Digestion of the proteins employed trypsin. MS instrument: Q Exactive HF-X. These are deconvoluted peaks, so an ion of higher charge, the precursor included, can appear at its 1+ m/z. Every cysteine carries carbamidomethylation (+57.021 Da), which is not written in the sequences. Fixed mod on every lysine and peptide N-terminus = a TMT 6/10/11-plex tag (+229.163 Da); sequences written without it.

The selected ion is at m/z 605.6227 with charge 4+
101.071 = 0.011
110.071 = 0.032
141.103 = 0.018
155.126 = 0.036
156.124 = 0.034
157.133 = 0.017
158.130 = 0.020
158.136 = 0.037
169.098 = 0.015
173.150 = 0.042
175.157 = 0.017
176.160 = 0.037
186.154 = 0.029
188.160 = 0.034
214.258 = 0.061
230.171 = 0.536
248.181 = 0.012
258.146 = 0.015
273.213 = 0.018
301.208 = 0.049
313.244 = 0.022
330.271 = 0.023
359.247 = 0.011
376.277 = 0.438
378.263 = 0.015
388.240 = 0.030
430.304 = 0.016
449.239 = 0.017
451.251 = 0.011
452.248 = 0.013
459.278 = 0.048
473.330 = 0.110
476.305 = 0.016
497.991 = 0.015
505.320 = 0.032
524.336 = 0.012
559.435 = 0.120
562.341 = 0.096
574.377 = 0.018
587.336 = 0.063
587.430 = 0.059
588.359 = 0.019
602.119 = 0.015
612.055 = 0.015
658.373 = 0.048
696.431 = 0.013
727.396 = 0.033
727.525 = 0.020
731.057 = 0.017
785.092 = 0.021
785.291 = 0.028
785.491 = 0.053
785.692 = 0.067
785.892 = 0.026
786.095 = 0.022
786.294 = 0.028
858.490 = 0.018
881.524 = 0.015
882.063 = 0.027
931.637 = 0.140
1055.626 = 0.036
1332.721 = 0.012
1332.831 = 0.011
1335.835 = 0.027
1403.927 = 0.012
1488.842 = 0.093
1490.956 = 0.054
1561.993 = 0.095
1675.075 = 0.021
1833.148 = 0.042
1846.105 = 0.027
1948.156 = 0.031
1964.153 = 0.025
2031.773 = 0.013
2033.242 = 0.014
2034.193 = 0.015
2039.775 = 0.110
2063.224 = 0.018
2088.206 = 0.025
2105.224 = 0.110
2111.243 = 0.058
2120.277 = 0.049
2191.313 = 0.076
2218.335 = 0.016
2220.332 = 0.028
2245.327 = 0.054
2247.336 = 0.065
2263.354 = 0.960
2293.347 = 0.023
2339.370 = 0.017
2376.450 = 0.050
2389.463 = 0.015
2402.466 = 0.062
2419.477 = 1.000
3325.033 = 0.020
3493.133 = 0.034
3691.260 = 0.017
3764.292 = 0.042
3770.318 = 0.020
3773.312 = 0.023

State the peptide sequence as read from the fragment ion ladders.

At charge 4+, a precursor m/z of 605.6227 gives a neutral mass of 2418.462 Da.

Series: y; read from: C-terminus; start: water plus a proton (19.018):
y1 376.277: +357.259 = K(+229.16)
y2 473.330: +97.053 = P
y3 574.377: +101.047 = T
y4 931.637: +357.260 = K(+229.16)
y6 1403.927: +472.290 = possibly D + K(+229.16)
y7 1490.956: +87.029 = S
y8 1561.993: +71.037 = A
y9 1675.075: +113.082 = L/I
y11 1833.148: +158.073 = possibly A + S, or G + T
From the last y ion to the whole peptide (MH+): 586.32 = a stretch that the mass alone does not identify

b series, read from the N-terminus, beginning at a proton (1.007):
b1 301.208: +300.201 = A with the terminal +229.16
b2 388.240: +87.032 = S
b3 459.278: +71.038 = A
b4 587.336: +128.058 = Q
b5 658.373: +71.037 = A
b7 858.490: +200.117 = possibly L/I + S, or T + V
b? 1488.842: +630.352 = a stretch that the mass alone does not identify
b? 1846.105: +357.263 = K(+229.16)
Beyond the last b ion, up to the whole peptide (MH+, less water): 555.35 = a stretch that the mass alone does not identify

b 658.373 plus y 1675.075 differs from the neutral mass plus two protons by 87.03 = S

Combined: ASAQASLAS<gap 472.290>KTPK. These steps give only the mass of each gap. Each L may be isoleucine.

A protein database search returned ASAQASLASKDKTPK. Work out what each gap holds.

The gap of 472.290 is K(+229.16)D, calculated 472.285.
Whole peptide: calculated 2418.462 Da, measured 2418.462.

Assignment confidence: 0.99
Matched peaks: [(101.071, "imm. Q"), (230.171, "intact tag"), (273.213, "a1+"), (301.208, "b1+"), (359.247, "y1-NH3+"), (376.277, "y1+"), (388.240, "b2+"), (459.278, "b3+"), (473.330, "y2+"), (574.377, "y3+"), (587.336, "b4+"), (658.373, "b5+"), (727.396, "b6-H2O+"), (858.490, "b7+"), (931.637, "y4+"), (1403.927, "y6+"), (1488.842, "b11+"), (1490.956, "y7+"), (1561.993, "y8+"), (1675.075, "y9+"), (1833.148, "y11+"), (1846.105, "b12+"), (2419.477, "p+")]